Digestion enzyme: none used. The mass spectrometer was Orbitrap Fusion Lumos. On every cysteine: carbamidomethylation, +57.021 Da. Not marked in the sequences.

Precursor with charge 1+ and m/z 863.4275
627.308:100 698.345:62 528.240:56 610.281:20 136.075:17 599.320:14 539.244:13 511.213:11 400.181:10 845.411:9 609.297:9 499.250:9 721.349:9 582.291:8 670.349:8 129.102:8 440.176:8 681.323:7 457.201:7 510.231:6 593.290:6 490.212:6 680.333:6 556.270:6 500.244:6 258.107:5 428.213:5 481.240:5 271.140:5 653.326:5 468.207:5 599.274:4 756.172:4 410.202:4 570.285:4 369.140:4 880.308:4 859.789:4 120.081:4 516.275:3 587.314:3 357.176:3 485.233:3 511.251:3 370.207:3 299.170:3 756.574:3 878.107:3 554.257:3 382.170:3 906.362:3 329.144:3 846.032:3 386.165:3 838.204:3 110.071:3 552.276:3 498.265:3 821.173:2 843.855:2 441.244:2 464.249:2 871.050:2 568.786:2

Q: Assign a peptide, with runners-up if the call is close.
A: AAQEGAVAF
Confidence: very strong
Close rivals: -

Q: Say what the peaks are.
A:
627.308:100 [b7+] 698.345:62 [b8+] 528.240:56 [b6+] 610.281:20 [b7-NH3+] 136.075:17 [?] 599.320:14 [?] 539.244:13 [?] 511.213:11 [b6-NH3+] 400.181:10 [b4+] 845.411:9 [precursor-H2O+] 609.297:9 [b7-H2O+] 499.250:9 [?] 721.349:9 [y7+] 582.291:8 [?] 670.349:8 [a8+] 129.102:8 [?] 440.176:8 [b5-NH3+] 681.323:7 [b8-NH3+] 457.201:7 [b5+] 510.231:6 [b6-H2O+] 593.290:6 [y6+] 490.212:6 [?] 680.333:6 [b8-H2O+] 556.270:6 [?] 500.244:6 [a6+] 258.107:5 [int. QE] 428.213:5 [?] 481.240:5 [?] 271.140:5 [b3+] 653.326:5 [?] 468.207:5 [?] 599.274:4 [?] 756.172:4 [?] 410.202:4 [?] 570.285:4 [?] 369.140:4 [?] 880.308:4 [?] 859.789:4 [?] 120.081:4 [Imm-F] 516.275:3 [?] 587.314:3 [?] 357.176:3 [int. EGAV] 485.233:3 [?] 511.251:3 [?] 370.207:3 [?] 299.170:3 [int. GAVA] 756.574:3 [?] 878.107:3 [?] 554.257:3 [?] 382.170:3 [b4-H2O+] 906.362:3 [?] 329.144:3 [int. AQE] 846.032:3 [?] 386.165:3 [int. AQEG] 838.204:3 [?] 110.071:3 [?] 552.276:3 [?] 498.265:3 [?] 821.173:2 [?] 843.855:2 [?] 441.244:2 [?] 464.249:2 [y5+] 871.050:2 [?] 568.786:2 [?]